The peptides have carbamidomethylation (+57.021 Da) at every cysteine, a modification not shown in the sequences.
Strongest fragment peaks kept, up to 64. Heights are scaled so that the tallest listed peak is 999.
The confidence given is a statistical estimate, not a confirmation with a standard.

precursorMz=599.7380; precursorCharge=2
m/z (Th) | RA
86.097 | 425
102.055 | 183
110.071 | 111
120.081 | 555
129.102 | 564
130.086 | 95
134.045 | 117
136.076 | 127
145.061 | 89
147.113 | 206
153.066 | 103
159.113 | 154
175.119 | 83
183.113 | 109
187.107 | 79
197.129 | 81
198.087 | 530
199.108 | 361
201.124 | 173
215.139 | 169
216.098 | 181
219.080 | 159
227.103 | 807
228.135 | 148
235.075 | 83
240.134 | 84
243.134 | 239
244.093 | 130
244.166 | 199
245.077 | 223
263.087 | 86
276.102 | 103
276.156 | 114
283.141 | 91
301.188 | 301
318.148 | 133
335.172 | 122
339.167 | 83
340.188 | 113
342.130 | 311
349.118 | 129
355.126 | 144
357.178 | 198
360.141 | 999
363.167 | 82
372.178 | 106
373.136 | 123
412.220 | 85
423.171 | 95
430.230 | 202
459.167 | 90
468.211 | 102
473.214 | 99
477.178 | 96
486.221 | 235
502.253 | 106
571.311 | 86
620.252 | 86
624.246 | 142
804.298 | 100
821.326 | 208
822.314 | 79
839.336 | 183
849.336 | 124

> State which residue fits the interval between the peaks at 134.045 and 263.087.
The spacing comes out at 129.042. That corresponds to glutamate (E), residue mass 129.043.

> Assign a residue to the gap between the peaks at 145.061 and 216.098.
The gap amounts to 71.037; the matching residue is alanine (A) at residue mass 71.037.

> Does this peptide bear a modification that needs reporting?
Affirmative: oxidation on M7.

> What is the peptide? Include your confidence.
GSAFGAM(+15.99)SNPED
P(correct): 99%
Also possible: none

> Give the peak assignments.
imm E	102.055
imm F	120.081
y1	134.045
b2	145.061
b3-H2O	198.087
b3	216.098
y2-H2O	245.077
y2	263.087
internal-GAM(+15.99)	276.102
a4	335.172
y3-H2O	342.130
internal-M(+15.99)SN	349.118
y3	360.141
b4	363.167
internal-FGAM(+15.99)	423.171
b6-H2O	473.214
b7-H2O	620.252
b9-H2O	821.326
b9-NH3	822.314
b9	839.336

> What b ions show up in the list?
b2, b3, b4 and b9.

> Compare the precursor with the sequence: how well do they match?
m/z (calc) = 599.7377; error = +0.5 ppm.